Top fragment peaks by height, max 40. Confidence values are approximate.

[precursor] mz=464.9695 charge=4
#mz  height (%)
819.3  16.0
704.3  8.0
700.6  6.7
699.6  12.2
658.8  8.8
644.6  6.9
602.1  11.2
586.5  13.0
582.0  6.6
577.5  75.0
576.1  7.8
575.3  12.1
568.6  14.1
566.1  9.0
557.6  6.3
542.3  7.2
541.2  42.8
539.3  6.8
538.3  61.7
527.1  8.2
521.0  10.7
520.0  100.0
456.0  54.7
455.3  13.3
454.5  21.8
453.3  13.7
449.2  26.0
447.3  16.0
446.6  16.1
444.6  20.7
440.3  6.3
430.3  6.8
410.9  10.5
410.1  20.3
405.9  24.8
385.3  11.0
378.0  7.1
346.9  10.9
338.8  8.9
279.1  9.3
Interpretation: FMDM(ox)YDLDAHVDKIK (low, 60%); FM(ox)DMYDLDAHVDKIK (very low, 30%)
Marked peaks under the best match: b2 (279.1); y10^3+ (385.3); y7^2+ (405.9); y9^2+ (520.0); y13^3+ (527.1); b4 (541.2); b4 isotope (542.3); y10^2+ (577.5); y5 (602.1); y11^2+ (658.8); b5 (704.3); b6 (819.3)

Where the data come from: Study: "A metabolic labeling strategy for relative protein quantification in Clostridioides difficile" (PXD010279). This sample is of Clostridioides difficile 630 origin. The sample: strain: 630Δerm; material: cells; extract: cytosolic protein fraction; medium: brain heart infusion (BHI) complex medium; time: late exponential phase; internal standard: 15N-labelled cells grown on 15N-CDCM. Digestion protease: trypsin. Fragmentation by CID; spectra measured on LTQ Orbitrap Velos. Low-resolution MS/MS; allow 0.5 m/z on fragment masses.